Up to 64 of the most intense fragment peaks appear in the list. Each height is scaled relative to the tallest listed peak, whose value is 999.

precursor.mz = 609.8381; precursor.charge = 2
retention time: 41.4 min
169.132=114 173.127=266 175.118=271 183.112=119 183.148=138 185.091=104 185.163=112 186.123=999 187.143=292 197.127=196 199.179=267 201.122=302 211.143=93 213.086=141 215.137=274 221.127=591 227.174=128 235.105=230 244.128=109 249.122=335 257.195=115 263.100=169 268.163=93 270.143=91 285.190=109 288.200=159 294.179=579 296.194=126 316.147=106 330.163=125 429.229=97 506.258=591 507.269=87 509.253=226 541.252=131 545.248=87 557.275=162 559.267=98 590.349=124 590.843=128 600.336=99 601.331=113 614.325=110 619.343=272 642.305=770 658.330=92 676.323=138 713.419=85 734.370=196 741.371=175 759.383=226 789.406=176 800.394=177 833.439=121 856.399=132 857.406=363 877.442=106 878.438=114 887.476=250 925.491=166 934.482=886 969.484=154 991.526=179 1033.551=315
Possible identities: {"[Carbamidomethyl]-KVTVDLPDFK": 0.60, "K[Carbamidomethyl]VTVDLPDFK": 0.25}
Localization is not certain.
Assigned peaks (best match): 186.123 b1 | 934.482 y8 | 506.258 y4 | 294.179 y2 | 1033.551 y9 | 619.343 y5 | 734.370 y6 | 925.491 b8 | 833.439 y7 | 257.195 a2 | 285.190 b2 | 316.147 int. TVD | 600.336 b5 | 429.229 int. TVDL | 268.163 b2-NH3 | 713.419 b6

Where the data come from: Species of origin: Phaeodactylum tricornutum. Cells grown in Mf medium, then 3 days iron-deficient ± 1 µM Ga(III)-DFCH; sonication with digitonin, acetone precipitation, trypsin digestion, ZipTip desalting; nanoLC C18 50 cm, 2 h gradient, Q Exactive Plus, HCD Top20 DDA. The sample: material: cells. The peptides come from proteins digested with trypsin. For these measurements the instrument was Q Exactive Plus.